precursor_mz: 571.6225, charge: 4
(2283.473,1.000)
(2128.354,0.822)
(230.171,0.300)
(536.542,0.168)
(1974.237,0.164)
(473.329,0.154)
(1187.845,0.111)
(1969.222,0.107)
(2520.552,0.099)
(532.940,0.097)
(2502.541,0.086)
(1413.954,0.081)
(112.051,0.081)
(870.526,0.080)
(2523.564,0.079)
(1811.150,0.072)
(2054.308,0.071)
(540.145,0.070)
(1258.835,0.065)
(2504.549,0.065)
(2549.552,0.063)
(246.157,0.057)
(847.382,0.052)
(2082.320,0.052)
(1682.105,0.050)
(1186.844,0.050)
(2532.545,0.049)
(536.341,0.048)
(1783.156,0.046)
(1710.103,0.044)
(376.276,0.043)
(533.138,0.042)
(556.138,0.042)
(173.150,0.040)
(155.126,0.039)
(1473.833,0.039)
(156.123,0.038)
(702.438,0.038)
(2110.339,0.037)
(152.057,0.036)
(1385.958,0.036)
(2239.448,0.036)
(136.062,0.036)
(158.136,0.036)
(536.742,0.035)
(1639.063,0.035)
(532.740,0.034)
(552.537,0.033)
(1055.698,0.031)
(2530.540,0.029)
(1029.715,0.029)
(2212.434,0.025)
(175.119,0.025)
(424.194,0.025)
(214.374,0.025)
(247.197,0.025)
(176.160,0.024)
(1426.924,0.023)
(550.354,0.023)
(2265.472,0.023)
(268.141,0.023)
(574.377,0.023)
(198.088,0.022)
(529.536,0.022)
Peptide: AGAAK(tmt)AK(tmt)K(tmt)PAGATPK(tmt)
Certainty: good, 90%
Not ruled out: none found
PTMs: a TMT 6/10/11-plex tag on K5, a TMT 6/10/11-plex tag on K7, a TMT 6/10/11-plex tag on K8 and a TMT 6/10/11-plex tag on K15
Molecular formula: C92[13C]16H187N23[15N]4O25
Error: -0.0 ppm
Cleavages seen: 7 of 14
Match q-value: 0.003
Source protein: Histone H1.5 (H1-5, P16401)
Residues: 126-140
Measured neutral mass: 2282.461 Da
Residues whose order the peaks leave open: G2-K8, P9-A10
Assigned peaks: 230.171 (cleaved tag), 376.276 (y_1), 473.329 (y_2), 574.377 (y_3), 702.438 (y_5), 870.526 (y_7), 1385.958 (a_8), 1413.954 (b_8), 1639.063 (b_11), 1682.105 (a_12), 1710.103 (b_12), 1783.156 (a_13), 1811.150 (b_13), 2212.434 (y_14), 2283.473 (prec)

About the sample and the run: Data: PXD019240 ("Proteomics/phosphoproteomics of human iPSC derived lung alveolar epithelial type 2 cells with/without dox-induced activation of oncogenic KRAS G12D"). The specimen is from Homo sapiens. Sample details: strain: iPSC line with NKX2-1 GFP and SFTPC tdTomato reporters; material: iPSC-derived alveolar epithelial type 2 cells; genotype: doxycycline-inducible KRAS G12D in AAVS1; extract: phosphopeptide enrichment; tmt mix: doxycycline vs vehicle. Peptides were generated by digestion with trypsin. Note that the instrument was Q Exactive HF-X. Multiply charged fragments may be listed at their singly charged m/z, since the data were charge-deconvoluted.